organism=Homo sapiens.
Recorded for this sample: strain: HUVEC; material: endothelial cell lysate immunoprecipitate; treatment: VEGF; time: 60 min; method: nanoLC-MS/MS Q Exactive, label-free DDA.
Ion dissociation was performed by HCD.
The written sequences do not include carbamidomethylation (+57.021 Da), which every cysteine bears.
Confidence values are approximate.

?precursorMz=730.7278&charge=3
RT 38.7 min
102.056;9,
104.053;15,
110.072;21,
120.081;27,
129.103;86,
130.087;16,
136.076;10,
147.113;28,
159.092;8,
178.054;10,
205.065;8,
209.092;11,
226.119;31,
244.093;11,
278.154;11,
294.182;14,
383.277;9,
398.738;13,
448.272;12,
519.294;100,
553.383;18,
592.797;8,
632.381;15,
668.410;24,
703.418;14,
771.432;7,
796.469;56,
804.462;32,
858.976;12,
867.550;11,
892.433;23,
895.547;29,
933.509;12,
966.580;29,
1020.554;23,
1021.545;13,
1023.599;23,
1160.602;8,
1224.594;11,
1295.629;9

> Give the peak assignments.
y1	147.113
y2	294.182
y5	519.294
y6	632.381
y7	703.418
y8	804.462
y9	933.509
y12	1224.594
y13	1295.629
b3	383.277
b5	553.383
b6	668.410
b7	796.469
b7++	398.738
b8++	448.272
b9	966.580
b10	1023.599
y1-H2O	129.103
y1-NH3	130.087
y12-CH4SO	1160.602
int GM[Oxidation]	205.065
int PGA	226.119
int DQ	244.093
immonium E	102.056
immonium M	104.053
immonium F	120.081

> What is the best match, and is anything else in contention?
RIIGLDQVAGM[Oxidation]SETALPGAFK, probability 0.99

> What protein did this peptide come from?
Myosin-9 (MYH9, P35579), residues 617 to 637.

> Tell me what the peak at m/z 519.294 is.
That's y5 at m/z 519.294, in other words the last 5 residues (PGAFK), charge 1+.

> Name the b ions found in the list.
b3, b5, b6, b7, b8, b9 and b10.

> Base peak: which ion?
At m/z 519.294 the ion is y5, which denotes the last 5 residues (PGAFK), charge 1+.